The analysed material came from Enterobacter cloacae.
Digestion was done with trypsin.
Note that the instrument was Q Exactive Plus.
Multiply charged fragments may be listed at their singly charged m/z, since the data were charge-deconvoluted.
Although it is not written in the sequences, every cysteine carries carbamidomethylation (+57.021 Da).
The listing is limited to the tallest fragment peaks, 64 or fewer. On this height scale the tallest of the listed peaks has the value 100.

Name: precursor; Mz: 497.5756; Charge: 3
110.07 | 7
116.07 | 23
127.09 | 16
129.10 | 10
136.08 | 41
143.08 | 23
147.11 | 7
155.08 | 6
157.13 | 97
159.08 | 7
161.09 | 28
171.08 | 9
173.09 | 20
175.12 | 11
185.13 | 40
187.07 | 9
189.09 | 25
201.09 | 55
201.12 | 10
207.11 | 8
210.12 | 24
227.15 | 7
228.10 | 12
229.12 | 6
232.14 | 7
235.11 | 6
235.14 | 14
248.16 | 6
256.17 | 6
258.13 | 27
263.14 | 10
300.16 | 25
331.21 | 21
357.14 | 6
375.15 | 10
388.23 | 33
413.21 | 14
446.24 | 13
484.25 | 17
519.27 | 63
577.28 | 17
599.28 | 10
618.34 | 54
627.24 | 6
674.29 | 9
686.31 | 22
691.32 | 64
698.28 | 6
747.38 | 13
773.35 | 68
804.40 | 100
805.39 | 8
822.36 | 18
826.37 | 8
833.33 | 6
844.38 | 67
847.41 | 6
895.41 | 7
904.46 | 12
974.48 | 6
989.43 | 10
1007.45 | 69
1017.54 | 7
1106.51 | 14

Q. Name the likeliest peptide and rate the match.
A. ALAEVYASSDAHEK
Estimated probability: 99%

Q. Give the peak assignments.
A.
  147.11 y1
  413.21 y3
  207.11 y3^2
  484.25 y4
  599.28 y5
  686.31 y6
  773.35 y7
  844.38 y8
  1007.45 y9
  1106.51 y10
  185.13 b2
  256.17 b3
  129.10 y1-18
  826.37 y8-18
  989.43 y9-18
  157.13 a2
  300.16 internal-AEV
  110.07 imm H
  136.08 imm Y

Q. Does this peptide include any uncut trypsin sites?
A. Missed sites: 0.